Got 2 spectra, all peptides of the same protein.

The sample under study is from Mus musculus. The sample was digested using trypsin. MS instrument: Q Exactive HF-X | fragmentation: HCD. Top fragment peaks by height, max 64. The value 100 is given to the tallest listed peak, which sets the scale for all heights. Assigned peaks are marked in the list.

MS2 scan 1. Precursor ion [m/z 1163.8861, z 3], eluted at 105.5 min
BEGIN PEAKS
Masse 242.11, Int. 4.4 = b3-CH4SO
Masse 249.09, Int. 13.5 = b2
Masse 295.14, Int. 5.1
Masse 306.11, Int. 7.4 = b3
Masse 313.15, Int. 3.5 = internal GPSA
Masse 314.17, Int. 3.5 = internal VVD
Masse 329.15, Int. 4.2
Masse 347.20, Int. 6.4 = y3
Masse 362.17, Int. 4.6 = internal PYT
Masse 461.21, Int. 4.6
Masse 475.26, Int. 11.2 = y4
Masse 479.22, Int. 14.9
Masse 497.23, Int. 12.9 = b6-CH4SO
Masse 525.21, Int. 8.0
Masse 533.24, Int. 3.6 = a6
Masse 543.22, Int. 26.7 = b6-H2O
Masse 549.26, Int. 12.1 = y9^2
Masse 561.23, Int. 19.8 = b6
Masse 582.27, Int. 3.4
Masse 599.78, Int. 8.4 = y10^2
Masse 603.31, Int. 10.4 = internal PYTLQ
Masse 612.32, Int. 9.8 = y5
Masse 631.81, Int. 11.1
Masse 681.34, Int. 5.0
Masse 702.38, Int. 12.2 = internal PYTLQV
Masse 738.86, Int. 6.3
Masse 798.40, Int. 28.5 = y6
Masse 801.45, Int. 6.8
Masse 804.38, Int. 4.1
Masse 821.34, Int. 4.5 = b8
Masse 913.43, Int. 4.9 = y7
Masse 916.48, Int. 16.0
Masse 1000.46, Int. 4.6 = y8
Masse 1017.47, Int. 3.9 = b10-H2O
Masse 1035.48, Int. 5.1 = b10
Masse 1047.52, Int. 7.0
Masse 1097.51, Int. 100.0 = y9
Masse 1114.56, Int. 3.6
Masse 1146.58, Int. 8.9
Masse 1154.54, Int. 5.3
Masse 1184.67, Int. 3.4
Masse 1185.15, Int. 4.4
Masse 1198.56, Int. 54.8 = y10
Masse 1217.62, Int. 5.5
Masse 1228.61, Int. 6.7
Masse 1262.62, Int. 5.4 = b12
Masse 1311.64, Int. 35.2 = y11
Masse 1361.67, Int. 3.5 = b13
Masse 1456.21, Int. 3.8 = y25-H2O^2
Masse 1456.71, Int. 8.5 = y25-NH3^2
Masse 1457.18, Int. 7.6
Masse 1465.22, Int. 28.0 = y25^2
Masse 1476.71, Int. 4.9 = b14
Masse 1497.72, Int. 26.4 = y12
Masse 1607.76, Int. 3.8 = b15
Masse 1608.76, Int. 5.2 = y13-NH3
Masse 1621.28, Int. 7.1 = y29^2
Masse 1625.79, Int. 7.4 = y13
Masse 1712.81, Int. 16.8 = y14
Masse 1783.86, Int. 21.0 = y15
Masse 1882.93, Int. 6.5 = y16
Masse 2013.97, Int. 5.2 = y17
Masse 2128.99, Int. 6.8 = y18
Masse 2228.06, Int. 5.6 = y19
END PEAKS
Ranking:
* TM[+15.9949]GPSAPYTLQVVDMVASQWLTPSDWHQTAR | 0.99

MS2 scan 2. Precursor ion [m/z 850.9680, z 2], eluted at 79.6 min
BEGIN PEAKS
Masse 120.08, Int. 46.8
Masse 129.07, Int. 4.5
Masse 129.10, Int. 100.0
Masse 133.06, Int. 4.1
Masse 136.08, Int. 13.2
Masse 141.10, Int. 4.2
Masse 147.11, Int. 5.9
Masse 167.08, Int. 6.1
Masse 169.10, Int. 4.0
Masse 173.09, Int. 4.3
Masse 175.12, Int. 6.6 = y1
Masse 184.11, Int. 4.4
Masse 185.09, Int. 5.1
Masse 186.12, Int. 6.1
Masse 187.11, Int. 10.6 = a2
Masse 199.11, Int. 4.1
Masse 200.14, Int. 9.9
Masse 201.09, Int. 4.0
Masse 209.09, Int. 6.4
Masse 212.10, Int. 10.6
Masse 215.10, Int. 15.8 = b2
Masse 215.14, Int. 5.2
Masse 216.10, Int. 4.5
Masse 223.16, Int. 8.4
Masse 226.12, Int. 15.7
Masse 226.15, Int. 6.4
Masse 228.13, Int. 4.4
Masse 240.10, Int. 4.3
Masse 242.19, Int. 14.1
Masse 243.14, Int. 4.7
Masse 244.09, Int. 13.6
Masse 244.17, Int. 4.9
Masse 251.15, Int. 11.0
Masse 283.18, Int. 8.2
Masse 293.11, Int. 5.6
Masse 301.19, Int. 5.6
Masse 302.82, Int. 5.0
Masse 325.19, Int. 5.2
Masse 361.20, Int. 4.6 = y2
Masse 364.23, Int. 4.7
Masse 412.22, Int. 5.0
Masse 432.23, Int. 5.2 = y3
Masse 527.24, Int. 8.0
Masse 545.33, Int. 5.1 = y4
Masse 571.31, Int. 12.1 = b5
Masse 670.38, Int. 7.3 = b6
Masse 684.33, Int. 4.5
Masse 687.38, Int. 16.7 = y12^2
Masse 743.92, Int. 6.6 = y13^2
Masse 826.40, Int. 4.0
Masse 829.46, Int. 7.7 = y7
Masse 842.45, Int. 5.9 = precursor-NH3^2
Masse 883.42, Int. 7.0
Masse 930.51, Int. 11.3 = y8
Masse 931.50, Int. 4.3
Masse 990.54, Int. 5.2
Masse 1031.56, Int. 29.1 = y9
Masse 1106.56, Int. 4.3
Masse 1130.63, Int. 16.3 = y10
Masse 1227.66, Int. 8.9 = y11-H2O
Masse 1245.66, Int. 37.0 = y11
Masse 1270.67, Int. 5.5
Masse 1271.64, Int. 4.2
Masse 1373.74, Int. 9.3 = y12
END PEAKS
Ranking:
* DVLKDVTTNAVLAWR | 0.99

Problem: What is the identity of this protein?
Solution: BC005685 protein (BC005685, Q99J11).

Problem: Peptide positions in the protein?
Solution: TMGPSAPYTLQVVDMVASQWLTPSDWHQTAR (115-145), DVLKDVTTNAVLAWR (202-216).

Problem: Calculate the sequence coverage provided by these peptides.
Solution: 11% of the sequence (46 out of 404 residues).